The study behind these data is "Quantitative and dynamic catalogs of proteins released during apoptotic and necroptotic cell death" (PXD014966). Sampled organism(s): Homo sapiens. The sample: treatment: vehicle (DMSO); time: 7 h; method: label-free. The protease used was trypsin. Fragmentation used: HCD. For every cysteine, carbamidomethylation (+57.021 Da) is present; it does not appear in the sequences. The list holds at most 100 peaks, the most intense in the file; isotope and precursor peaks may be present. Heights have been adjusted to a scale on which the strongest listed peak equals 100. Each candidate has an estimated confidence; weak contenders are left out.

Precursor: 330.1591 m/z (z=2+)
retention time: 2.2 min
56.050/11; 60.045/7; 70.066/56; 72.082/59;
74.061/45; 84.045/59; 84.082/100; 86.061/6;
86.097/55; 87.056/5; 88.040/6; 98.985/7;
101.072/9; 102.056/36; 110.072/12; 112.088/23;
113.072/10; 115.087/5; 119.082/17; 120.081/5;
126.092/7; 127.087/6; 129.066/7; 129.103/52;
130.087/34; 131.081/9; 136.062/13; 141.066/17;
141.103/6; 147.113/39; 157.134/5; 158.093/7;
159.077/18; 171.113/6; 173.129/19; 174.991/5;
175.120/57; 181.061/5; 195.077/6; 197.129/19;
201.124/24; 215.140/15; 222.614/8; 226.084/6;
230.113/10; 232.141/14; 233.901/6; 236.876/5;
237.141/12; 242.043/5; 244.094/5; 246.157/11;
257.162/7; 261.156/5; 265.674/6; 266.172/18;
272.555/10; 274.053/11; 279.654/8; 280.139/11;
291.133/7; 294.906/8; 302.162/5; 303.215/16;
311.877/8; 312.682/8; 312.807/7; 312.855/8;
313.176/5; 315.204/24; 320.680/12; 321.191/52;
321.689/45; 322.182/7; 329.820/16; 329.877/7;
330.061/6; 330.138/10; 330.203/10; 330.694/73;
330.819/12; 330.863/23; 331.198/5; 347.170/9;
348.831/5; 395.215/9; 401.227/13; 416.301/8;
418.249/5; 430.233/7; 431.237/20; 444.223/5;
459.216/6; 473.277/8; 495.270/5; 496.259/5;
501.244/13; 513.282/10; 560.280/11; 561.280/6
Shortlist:
1) GTGPDGR, 90%
Modified residues: none | Elemental formula: C25H42N10O11 | Calculated monoisotopic mass: 658.3035 Da | Precursor mass error: +0.3 ppm | Cleavages seen: 5 of 6 | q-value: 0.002 | From protein: Dihydrolipoyllysine-residue acetyltransferase component of pyruvate dehydrogenase complex, mitochondrial (DLAT, P10515) | Location: 377-383 | Organism: Homo sapiens
Peak identities: imm P 70.066, imm T 74.061, imm D 88.040, imm R-NH3 112.088, a2 131.081, b2-H2O 141.066, y1-NH3 158.093, b2 159.077, y1 175.120, y4²⁺ 222.614, y2 232.141, y3 347.170, y4 444.223, y5 501.244